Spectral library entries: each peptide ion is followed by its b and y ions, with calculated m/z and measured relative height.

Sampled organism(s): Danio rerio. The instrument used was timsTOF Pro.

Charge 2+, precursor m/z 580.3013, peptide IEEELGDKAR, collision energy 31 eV
917.469 | 1000 (y8)
501.219 | 949 (b4)
243.134 | 915 (b2)
372.177 | 831 (b3)
786.352 | 780 (b7)
246.156 | 729 (y2)
374.251 | 661 (y3)
546.299 | 593 (y5)
671.325 | 559 (b6)
788.426 | 441 (y7)
614.303 | 373 (b5)
659.383 | 186 (y6)
489.278 | 153 (y4)
914.447 | 153 (b8)
1046.511 | 153 (y9)

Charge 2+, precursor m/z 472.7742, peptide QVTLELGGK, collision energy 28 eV
717.414 | 1000 (y7)
503.282 | 537 (y5)
616.366 | 374 (y6)
204.134 | 305 (y2)
374.240 | 276 (y4)
741.414 | 224 (b7)
261.156 | 179 (y3)
329.182 | 179 (b3)
442.266 | 130 (b4)
571.309 | 126 (b5)
798.436 | 126 (b8)
228.134 | 102 (b2)
816.483 | 77 (y8)

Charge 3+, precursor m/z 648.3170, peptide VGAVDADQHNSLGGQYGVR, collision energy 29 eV
715.842 | 1000 (y13^2)
858.408 | 907 (y16^2)
679.352 | 798 (y6)
922.438 | 760 (y18^2)
808.874 | 597 (y15^2)
547.747 | 582 (b11^2)
661.310 | 550 (b14^2)
368.690 | 488 (y7^2)
504.231 | 473 (b10^2)
736.374 | 473 (y7)
274.187 | 411 (y2)
228.134 | 364 (b3)
494.272 | 333 (y4)
658.329 | 318 (y12^2)
893.927 | 318 (y17^2)
594.299 | 295 (y11^2)
628.294 | 287 (b7)
604.289 | 279 (b12^2)
425.233 | 264 (y8^2)
447.209 | 233 (b9^2)
849.458 | 233 (y8)
936.490 | 233 (y9)
751.361 | 217 (y14^2)
1050.533 | 209 (y10)
331.209 | 186 (y3)
622.331 | 186 (y5)
835.382 | 101 (b17^2)
442.230 | 85 (b5)
1094.486 | 85 (b11)
1207.570 | 78 (b12)
327.203 | 70 (b4)

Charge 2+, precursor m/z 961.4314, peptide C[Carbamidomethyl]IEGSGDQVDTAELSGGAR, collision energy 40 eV
560.315 | 1000 (y6)
689.358 | 880 (y7)
719.266 | 860 (b7)
447.231 | 800 (y5)
604.240 | 760 (b6)
403.165 | 720 (b3)
360.199 | 420 (y4)
460.186 | 420 (b4)
547.218 | 300 (b5)
274.122 | 220 (b2)
976.469 | 220 (y10)
760.395 | 200 (y8)
861.442 | 200 (y9)
946.393 | 180 (b9)

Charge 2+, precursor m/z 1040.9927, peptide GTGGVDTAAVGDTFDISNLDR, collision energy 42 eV
403.230 | 1000 (y3)
659.299 | 790 (b8)
886.427 | 790 (b11)
517.273 | 719 (y4)
604.305 | 719 (y5)
487.215 | 702 (b6)
1195.559 | 631 (y10)
290.146 | 614 (y2)
829.405 | 438 (b10)
832.416 | 438 (y7)
1080.532 | 404 (y9)
717.389 | 368 (y6)
1422.686 | 368 (y13)
730.337 | 351 (b9)
1351.649 | 351 (y12)
588.262 | 228 (b7)
1252.580 | 193 (y11)

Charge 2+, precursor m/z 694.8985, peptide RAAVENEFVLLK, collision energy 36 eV
398.251 | 1000 (b4)
770.379 | 987 (b7)
260.197 | 960 (y2)
1016.516 | 658 (b9)
1242.684 | 658 (b11)
641.337 | 645 (b6)
917.448 | 553 (b8)
1129.600 | 434 (b10)
373.281 | 421 (y3)
619.418 | 329 (y5)
748.460 | 263 (y6)
472.349 | 237 (y4)
862.503 | 184 (y7)
527.294 | 158 (b5)

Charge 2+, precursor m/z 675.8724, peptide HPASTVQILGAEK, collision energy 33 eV
404.214 | 1000 (y4)
517.298 | 655 (y5)
235.119 | 549 (b2)
958.557 | 504 (y9)
1045.589 | 434 (y10)
1004.552 | 389 (b10)
721.363 | 363 (b7)
276.155 | 345 (y2)
1213.679 | 301 (y12)
1075.589 | 283 (b11)
593.304 | 221 (b6)
857.509 | 203 (y8)
306.156 | 177 (b3)
347.193 | 177 (y3)
393.188 | 159 (b4)
1204.632 | 159 (b12)
494.236 | 115 (b5)
630.382 | 97 (y6)
758.441 | 97 (y7)
1116.626 | 97 (y11)
834.447 | 80 (b8)
947.531 | 80 (b9)

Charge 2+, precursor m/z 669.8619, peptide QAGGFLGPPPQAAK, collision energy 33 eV
708.404 | 1000 (y7)
765.425 | 805 (y8)
574.298 | 559 (b6)
878.509 | 491 (y9)
200.103 | 347 (b2)
461.214 | 313 (b5)
417.246 | 297 (y4)
1139.621 | 280 (y12)
289.187 | 229 (y3)
314.146 | 229 (b4)
1210.658 | 169 (y13)
825.425 | 161 (b9)
611.351 | 85 (y6)
1025.578 | 85 (y10)
1082.599 | 85 (y11)
514.298 | 76 (y5)

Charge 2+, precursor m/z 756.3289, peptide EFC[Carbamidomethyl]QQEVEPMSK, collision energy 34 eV
462.238 | 1000 (y4)
365.185 | 832 (y3)
591.281 | 703 (y5)
819.392 | 456 (y7)
234.145 | 446 (y2)
693.266 | 426 (b5)
822.309 | 366 (b6)
1075.509 | 346 (y9)
565.208 | 287 (b4)
277.118 | 228 (b2)
1050.420 | 228 (b8)
690.349 | 218 (y6)
921.377 | 188 (b7)
947.450 | 119 (y8)
437.149 | 109 (b3)

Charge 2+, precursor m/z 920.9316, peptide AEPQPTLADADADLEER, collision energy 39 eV
426.198 | 1000 (b4)
546.288 | 897 (y4)
1033.443 | 662 (y9)
923.447 | 515 (b9)
732.352 | 397 (y6)
523.251 | 368 (b5)
918.416 | 353 (y8)
737.383 | 338 (b7)
1104.480 | 309 (y10)
808.420 | 294 (b8)
304.162 | 279 (y2)
847.379 | 279 (y7)
433.204 | 265 (y3)
624.299 | 132 (b6)

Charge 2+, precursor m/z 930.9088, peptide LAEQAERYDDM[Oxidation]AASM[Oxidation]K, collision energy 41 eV
442.230 | 1000 (b4)
294.148 | 917 (y2)
381.180 | 889 (y3)
523.254 | 889 (y5)
785.317 | 694 (y7)
1076.501 | 639 (b9)
1338.563 | 639 (b11)
452.217 | 611 (y4)
961.474 | 611 (b8)
670.290 | 556 (y6)
900.344 | 361 (y8)

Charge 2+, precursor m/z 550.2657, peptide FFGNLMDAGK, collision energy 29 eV
805.387 | 1000 (y8)
521.239 | 487 (y5)
275.171 | 438 (y3)
352.166 | 422 (b3)
390.198 | 267 (y4)
748.366 | 235 (y7)
825.360 | 214 (b7)
634.323 | 203 (y6)
952.456 | 203 (y9)
295.144 | 139 (b2)
466.208 | 139 (b4)
204.134 | 134 (y2)
579.293 | 53 (b5)

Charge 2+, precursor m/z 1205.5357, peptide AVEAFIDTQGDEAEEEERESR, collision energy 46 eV
547.295 | 1000 (y4)
631.345 | 647 (b6)
746.372 | 647 (b7)
371.193 | 510 (b4)
1147.527 | 451 (b11)
805.380 | 431 (y6)
262.151 | 412 (y2)
934.422 | 177 (y7)